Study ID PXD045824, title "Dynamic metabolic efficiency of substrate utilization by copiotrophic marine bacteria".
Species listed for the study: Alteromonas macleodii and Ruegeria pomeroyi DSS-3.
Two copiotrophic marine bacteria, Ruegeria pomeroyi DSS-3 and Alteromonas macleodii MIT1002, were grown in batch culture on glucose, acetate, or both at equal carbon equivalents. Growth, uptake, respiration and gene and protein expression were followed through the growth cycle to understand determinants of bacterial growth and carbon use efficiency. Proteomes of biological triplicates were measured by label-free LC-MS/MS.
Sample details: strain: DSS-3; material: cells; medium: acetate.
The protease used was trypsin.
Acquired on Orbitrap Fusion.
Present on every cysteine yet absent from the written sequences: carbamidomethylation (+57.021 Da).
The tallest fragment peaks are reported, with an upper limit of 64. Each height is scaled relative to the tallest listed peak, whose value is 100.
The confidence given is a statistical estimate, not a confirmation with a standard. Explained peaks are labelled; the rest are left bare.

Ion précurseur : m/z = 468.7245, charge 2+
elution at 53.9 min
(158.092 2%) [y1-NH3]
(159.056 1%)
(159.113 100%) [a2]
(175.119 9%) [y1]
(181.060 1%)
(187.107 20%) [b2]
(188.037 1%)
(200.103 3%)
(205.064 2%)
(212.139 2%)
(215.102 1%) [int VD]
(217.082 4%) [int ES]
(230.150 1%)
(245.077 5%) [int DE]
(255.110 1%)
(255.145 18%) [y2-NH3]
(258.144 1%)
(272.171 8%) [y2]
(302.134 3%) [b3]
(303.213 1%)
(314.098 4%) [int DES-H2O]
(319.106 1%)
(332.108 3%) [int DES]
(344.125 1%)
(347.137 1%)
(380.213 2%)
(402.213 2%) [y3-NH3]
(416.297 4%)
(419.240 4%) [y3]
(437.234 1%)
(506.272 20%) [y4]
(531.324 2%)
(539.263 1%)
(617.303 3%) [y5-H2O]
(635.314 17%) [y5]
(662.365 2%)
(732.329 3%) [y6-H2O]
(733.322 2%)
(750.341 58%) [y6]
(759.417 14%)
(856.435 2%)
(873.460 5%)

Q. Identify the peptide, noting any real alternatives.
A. SVDESFPR
How sure: 0.99
Another precursor seems to contribute: SVAAGM[Oxidation]NPMDLKR, 3+, precursor 469.24. Ions: b3 258.144, y2 303.213, y3 416.297, y4 531.324, y5 662.365, y6 759.417, y7 873.460